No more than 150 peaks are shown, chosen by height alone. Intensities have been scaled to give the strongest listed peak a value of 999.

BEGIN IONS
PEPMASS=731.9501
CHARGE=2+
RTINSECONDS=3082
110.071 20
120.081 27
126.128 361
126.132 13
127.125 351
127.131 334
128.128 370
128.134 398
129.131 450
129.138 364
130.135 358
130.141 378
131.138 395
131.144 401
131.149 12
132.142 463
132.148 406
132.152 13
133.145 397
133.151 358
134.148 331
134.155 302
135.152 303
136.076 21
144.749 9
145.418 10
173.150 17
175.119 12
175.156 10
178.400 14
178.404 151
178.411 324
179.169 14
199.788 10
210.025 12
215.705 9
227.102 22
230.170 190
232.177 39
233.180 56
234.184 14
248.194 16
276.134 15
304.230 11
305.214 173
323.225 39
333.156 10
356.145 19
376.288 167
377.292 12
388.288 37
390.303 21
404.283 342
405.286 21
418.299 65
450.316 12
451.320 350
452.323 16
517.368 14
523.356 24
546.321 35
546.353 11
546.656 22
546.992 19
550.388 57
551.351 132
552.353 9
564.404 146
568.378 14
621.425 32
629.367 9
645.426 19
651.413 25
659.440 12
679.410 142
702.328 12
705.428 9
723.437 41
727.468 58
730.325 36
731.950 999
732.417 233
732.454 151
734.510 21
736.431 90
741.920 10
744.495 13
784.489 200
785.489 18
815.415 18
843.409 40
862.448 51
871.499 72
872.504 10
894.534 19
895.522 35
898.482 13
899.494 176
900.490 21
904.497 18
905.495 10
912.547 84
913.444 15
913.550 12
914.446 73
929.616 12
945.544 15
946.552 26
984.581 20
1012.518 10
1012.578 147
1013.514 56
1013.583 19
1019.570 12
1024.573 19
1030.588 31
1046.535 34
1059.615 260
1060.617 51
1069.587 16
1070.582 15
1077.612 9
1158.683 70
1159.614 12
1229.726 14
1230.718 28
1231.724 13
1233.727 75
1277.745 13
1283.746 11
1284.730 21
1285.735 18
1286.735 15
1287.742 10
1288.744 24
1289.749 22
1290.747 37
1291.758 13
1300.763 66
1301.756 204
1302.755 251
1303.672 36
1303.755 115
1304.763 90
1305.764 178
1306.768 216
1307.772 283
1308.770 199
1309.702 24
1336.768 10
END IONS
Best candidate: (+304.21)-VFQGYLK(+304.21) - 0.99
Chemical formula: C58[13C]14H113N11[15N]4O16
Calculated monoisotopic mass: 1461.8841 Da
Precursor mass error: +1.1 ppm
Bonds covered: 6 of 6
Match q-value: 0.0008
Source protein: Long-chain-fatty-acid--CoA ligase 1 (ACSL1, P33121)
Position in protein: 515-521
Taxon: Homo sapiens
Neutral mass: 1461.886 Da
Termini: one end was not made by the enzyme
Fragment annotation: 731.950 -> prec++ | 132.142 -> reporter ion | 129.131 -> reporter ion | 132.148 -> reporter ion | 131.144 -> reporter ion | 128.134 -> reporter ion | 133.145 -> reporter ion | 131.138 -> reporter ion | 130.141 -> reporter ion | 128.128 -> reporter ion | 129.138 -> reporter ion | 126.128 -> reporter ion | 130.135 -> reporter ion | 133.151 -> reporter ion | 127.125 -> reporter ion | 451.320 -> y(1) | 404.283 -> b(1) | 127.131 -> reporter ion | 134.148 -> reporter ion | 135.152 -> reporter ion | 134.155 -> reporter ion | 1059.615 -> y(6) | 784.489 -> y(4) | 899.494 -> b(5) | 305.214 -> intact tag | 376.288 -> a(1) | 732.454 -> prec++ iso1 | 1012.578 -> b(6) | 564.404 -> y(2) | 679.410 -> b(3) | 551.351 -> b(2) | 736.431 -> b(4) | 912.547 -> y(5) | 871.499 -> a(5) | 727.468 -> y(3) | 1060.617 -> y(6) iso1 | 723.437 -> prec-NH3++ | 895.522 -> y(5)-NH3 | 120.081 -> immonium F | 651.413 -> a(3) | 523.356 -> a(2) | 136.076 -> immonium Y | 405.286 -> b(1) iso1 | 900.490 -> b(5) iso1 | 984.581 -> a(6) | 1013.583 -> b(6) iso1 | 785.489 -> y(4) iso1 | 452.323 -> y(1) iso1 | 132.152 -> reporter ion | 126.132 -> reporter ion | 377.292 -> a(1) iso1 | 913.550 -> y(5) iso1 | 131.149 -> reporter ion | 333.156 -> int(FQG) | 872.504 -> a(5) iso1 | 552.353 -> b(2) iso1

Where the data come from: This one is from Homo sapiens. Recorded for this sample: strain: HCT116; material: cell lysate; extract: soluble fraction after 48-58 °C heat gradient; multiplexed treatments: water control, O-acetyl-ADP-ribose, ADP-ribose, nicotinamide, NAD, AMP (1 mM each). Proteins were digested with trypsin. Fragment spectra were generated by HCD and measured on Orbitrap Fusion Lumos.